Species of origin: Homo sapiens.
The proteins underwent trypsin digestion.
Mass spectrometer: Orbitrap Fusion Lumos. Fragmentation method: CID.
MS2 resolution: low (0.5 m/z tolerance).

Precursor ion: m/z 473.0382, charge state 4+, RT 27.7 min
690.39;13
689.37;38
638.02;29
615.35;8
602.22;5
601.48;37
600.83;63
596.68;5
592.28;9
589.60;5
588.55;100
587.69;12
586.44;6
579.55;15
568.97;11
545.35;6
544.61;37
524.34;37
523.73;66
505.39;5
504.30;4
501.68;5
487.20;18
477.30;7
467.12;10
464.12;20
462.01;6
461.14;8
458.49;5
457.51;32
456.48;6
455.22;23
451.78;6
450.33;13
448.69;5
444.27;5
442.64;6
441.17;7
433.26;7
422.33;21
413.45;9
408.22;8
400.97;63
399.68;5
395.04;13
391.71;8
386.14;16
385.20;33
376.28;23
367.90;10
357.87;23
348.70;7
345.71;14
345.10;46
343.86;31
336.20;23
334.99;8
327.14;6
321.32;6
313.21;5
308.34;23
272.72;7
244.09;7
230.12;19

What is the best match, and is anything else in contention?
1. AGEK(tmt)VEK(tmt)PDTK(tmt), 0.99

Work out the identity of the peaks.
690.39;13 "y4 iso1"
689.37;38 "y4"
638.02;29 "y7^2"
615.35;8 "b4"
602.22;5 "?"
601.48;37 "?"
600.83;63 "b7^2"
596.68;5 "?"
592.28;9 "y3"
589.60;5 "?"
588.55;100 "y6^2"
587.69;12 "?"
586.44;6 "?"
579.55;15 "?"
568.97;11 "?"
545.35;6 "?"
544.61;37 "?"
524.34;37 "?"
523.73;66 "y5^2"
505.39;5 "?"
504.30;4 "?"
501.68;5 "?"
487.20;18 "?"
477.30;7 "y2"
467.12;10 "?"
464.12;20 "?"
462.01;6 "?"
461.14;8 "?"
458.49;5 "?"
457.51;32 "?"
456.48;6 "?"
455.22;23 "?"
451.78;6 "?"
450.33;13 "?"
448.69;5 "?"
444.27;5 "?"
442.64;6 "?"
441.17;7 "?"
433.26;7 "?"
422.33;21 "b6^2"
413.45;9 "b6-18^2"
408.22;8 "?"
400.97;63 "b7^3"
399.68;5 "?"
395.04;13 "?"
391.71;8 "?"
386.14;16 "?"
385.20;33 "?"
376.28;23 "y1"
367.90;10 "?"
357.87;23 "b5^2"
348.70;7 "?"
345.71;14 "?"
345.10;46 "?"
343.86;31 "?"
336.20;23 "?"
334.99;8 "?"
327.14;6 "?"
321.32;6 "?"
313.21;5 "?"
308.34;23 "b4^2"
272.72;7 "?"
244.09;7 "?"
230.12;19 "a3"

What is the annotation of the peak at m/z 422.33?
m/z 422.33 represents b6^2, namely the first 6 residues (AGEKVE), charge 2+.

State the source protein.
Large ribosomal subunit protein eL6 (RPL6, Q02878), residues 2 to 12.

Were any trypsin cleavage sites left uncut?
1, located after K4.